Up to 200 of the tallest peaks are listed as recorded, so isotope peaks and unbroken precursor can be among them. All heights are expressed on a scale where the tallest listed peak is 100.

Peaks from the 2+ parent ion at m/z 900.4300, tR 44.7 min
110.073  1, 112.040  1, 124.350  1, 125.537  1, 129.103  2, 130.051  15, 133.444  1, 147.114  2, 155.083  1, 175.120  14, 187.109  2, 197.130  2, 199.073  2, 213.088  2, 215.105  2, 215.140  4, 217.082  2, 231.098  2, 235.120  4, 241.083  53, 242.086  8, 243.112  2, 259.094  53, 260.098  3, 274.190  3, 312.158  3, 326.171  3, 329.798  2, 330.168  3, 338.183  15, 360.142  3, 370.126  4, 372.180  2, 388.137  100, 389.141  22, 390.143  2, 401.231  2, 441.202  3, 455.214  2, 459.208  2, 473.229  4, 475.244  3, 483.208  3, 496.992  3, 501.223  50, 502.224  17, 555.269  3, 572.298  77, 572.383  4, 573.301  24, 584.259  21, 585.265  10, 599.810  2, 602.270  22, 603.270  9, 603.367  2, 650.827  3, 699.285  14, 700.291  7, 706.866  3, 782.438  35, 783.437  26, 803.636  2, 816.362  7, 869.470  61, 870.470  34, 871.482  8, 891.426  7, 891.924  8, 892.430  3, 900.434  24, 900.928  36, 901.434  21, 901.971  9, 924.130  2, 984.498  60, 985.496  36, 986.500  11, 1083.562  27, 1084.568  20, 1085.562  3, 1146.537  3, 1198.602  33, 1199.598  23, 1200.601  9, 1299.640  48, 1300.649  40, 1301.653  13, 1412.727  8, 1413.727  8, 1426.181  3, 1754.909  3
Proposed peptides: {"[Acetyl]-SEELTDVDSPLPHYR": "almost certain"}
Molecular formula: C78H118N20O29; Backbone bonds with an ion: 13 of 14; Taxon: Homo sapiens; Residues the ladder does not order: P10-L11
Ion assignments: [(388.14, "b3+"), (572.30, "y4+"), (869.47, "y7+"), (984.50, "y8+"), (241.08, "b2-H2O+"), (259.09, "b2+"), (501.22, "b4+"), (1299.64, "y11+"), (1300.65, "y11+ isotope"), (900.93, "p++ isotope"), (985.50, "y8+ isotope"), (782.44, "y6+"), (870.47, "y7+ isotope"), (1198.60, "y10+"), (1083.56, "y9+"), (783.44, "y6+ isotope"), (900.43, "p++"), (573.30, "y4+ isotope"), (1199.60, "y10+ isotope"), (389.14, "b3+ isotope"), (602.27, "b5+"), (584.26, "b5-H2O+"), (901.43, "p++ 2nd isotope"), (1084.57, "y9+ isotope"), (502.22, "b4+ isotope"), (130.05, "b1+"), (338.18, "y2+"), (699.29, "b6-H2O+"), (175.12, "y1+"), (1301.65, "y11+ 2nd isotope"), (986.50, "y8+ 2nd isotope"), (585.27, "b5-H2O+ isotope"), (603.27, "b5+ isotope"), (1200.60, "y10+ 2nd isotope"), (1412.73, "y12+"), (242.09, "b2-H2O+ isotope"), (891.92, "p-H2O++ isotope"), (1413.73, "y12+ isotope"), (891.43, "p-H2O++"), (816.36, "b7+"), (700.29, "b6-H2O+ isotope"), (473.23, "a4+"), (215.14, "int. LT"), (370.13, "b3-H2O+"), (235.12, "int. PH"), (360.14, "a3+"), (706.87, "y12++"), (312.16, "int. LTD-H2O"), (475.24, "y3+"), (892.43, "p-H2O++ 2nd isotope"), (555.27, "y4-NH3+"), (1085.56, "y9+ 2nd isotope"), (330.17, "int. LTD"), (483.21, "b4-H2O+"), (260.10, "b2+ isotope"), (459.21, "int. ELTD"), (199.07, "int. TD-H2O"), (197.13, "int. LT-H2O"), (215.11, "int. DV"), (390.14, "b3+ 2nd isotope"), (231.10, "a2+"), (217.08, "int. TD"), (187.11, "int. DV-CO"), (372.18, "int. EEL"), (110.07, "immonium H")]

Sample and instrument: Organism of origin: Homo sapiens. Fragment ions were generated by HCD.